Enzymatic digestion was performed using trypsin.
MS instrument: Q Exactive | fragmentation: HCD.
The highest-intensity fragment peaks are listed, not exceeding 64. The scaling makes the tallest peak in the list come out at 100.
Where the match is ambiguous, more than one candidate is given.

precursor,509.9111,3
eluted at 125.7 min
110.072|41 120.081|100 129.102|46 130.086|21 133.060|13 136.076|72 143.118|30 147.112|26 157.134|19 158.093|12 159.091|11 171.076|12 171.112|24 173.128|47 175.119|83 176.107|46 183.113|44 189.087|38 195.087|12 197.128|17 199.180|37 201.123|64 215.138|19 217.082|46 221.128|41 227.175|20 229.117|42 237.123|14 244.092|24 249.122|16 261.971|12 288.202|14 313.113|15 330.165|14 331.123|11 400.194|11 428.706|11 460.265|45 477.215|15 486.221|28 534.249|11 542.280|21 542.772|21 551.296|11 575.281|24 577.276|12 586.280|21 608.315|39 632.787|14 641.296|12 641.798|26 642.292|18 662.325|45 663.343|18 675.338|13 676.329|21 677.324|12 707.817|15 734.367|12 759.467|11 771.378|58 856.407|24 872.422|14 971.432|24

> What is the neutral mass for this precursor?
That works out to 1526.711 Da: (m/z − 1.00728) × 3.

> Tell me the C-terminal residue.
Arginine, R.

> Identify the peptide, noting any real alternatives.
1. LDQSLDGHSDWVR (confidence 99%)

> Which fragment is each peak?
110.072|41[imm H] 120.081|100[unknown] 129.102|46[unknown] 130.086|21[unknown] 133.060|13[unknown] 136.076|72[unknown] 143.118|30[unknown] 147.112|26[unknown] 157.134|19[unknown] 158.093|12[y1-NH3] 159.091|11[imm W] 171.076|12[unknown] 171.112|24[unknown] 173.128|47[unknown] 175.119|83[y1] 176.107|46[unknown] 183.113|44[unknown] 189.087|38[unknown] 195.087|12[unknown] 197.128|17[unknown] 199.180|37[unknown] 201.123|64[a2] 215.138|19[unknown] 217.082|46[unknown] 221.128|41[unknown] 227.175|20[unknown] 229.117|42[b2] 237.123|14[unknown] 244.092|24[unknown] 249.122|16[unknown] 261.971|12[unknown] 288.202|14[unknown] 313.113|15[internal DQS-H2O] 330.165|14[unknown] 331.123|11[internal DQS] 400.194|11[y6^2] 428.706|11[y7^2] 460.265|45[y3] 477.215|15[b9^2] 486.221|28[y8^2] 534.249|11[y9-NH3^2] 542.280|21[unknown] 542.772|21[unknown] 551.296|11[unknown] 575.281|24[unknown] 577.276|12[y10-H2O^2] 586.280|21[y10^2] 608.315|39[unknown] 632.787|14[unknown] 641.296|12[y11-H2O^2] 641.798|26[y11-NH3^2] 642.292|18[unknown] 662.325|45[y5] 663.343|18[unknown] 675.338|13[unknown] 676.329|21[unknown] 677.324|12[unknown] 707.817|15[y12^2] 734.367|12[unknown] 759.467|11[unknown] 771.378|58[unknown] 856.407|24[y7] 872.422|14[unknown] 971.432|24[y8]
Likely also present: FTYGTAGFR/2 at m/z 510.25, with b2 249.122, y5 551.296, y6 608.315, y7 771.378, y8 872.422